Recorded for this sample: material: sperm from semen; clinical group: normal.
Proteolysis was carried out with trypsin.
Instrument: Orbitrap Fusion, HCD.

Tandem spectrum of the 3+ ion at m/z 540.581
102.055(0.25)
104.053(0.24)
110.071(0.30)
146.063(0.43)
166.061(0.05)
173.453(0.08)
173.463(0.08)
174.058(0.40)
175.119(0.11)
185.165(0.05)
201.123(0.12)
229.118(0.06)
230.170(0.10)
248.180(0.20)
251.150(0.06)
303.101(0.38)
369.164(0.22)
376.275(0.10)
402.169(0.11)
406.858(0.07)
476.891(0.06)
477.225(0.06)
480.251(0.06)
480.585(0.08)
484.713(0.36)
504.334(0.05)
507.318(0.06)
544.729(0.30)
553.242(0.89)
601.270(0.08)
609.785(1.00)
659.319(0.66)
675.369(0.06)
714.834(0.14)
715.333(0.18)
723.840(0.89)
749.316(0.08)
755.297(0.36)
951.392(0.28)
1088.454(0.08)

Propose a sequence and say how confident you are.
[Acetyl]-MEVIHGRPYC[Carbamidomethyl]C[Carbamidomethyl]R (confidence 99%)

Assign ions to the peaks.
609.79 = y9++, 553.24 = y8++, 723.84 = y11++, 659.32 = y10++, 146.06 = a1, 174.06 = b1, 303.10 = b2, 484.71 = y7++, 755.30 = y5, 544.73 = y8-NH3++, 110.07 = imm H, 951.39 = y7-NH3, 102.06 = imm E, 104.05 = imm M, 715.33 = y11-NH3++, 714.83 = y11-H2O++, 201.12 = internal EV-CO, 402.17 = b3, 175.12 = y1, 1088.45 = y8-NH3, 601.27 = y9-NH3++, 406.86 = y9+++, 251.15 = internal IH, 229.12 = internal EV